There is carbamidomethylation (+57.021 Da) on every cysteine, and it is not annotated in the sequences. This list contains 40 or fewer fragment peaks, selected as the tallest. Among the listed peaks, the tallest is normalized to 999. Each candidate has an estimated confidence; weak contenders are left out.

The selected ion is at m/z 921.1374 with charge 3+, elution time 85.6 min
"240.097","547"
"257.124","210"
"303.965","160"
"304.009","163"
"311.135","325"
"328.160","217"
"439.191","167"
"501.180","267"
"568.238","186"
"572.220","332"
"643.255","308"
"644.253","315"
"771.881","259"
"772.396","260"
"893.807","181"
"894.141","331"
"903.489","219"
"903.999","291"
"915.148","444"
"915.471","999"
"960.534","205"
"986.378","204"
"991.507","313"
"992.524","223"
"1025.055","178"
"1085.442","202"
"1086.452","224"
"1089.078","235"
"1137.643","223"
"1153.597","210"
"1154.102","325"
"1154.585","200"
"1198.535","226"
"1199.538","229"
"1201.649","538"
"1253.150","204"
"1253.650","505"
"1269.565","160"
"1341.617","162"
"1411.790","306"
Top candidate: QQAQEEELGISHPIPLPSTAELM[Oxidation]VK
Chance of being right: 90%
Lower-ranked matches: none
PTMs: oxidation on M23
Formula: C120H197N31O41S
Theoretical neutral mass: 2760.4004 Da
Error: -3.6 ppm
Share of listed intensity explained: 56%
Cleavages seen: 8 of 24
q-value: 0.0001
Protein's organism: Bos taurus
Order not shown by the fragments: E6-L8, G9-H12, P13-I14, P15-L16, P17-K25
Ion assignments: b2-NH3 = 240.10 | b2 = 257.12 | b3-NH3 = 311.14 | b3 = 328.16 | b4-NH3 = 439.19 | b5-NH3 = 568.24 | b14-H2O++ = 771.88 | y17++ = 903.49 | y17++ isotope = 904.00 | prec-NH3+++ = 915.47 | y9 = 991.51 | y20++ = 1089.08 | y11-CH4SO = 1137.64 | y21++ = 1153.60 | y21++ isotope = 1154.10 | y11 = 1201.65 | y23++ = 1253.15 | y23++ isotope = 1253.65 | y13 = 1411.79

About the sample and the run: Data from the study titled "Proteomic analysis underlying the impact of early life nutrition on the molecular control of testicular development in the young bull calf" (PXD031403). organism=Bos taurus. The sample: material: testes parenchyma. Protease for the digest: trypsin. Precursors were fragmented using HCD; instrument: Q Exactive.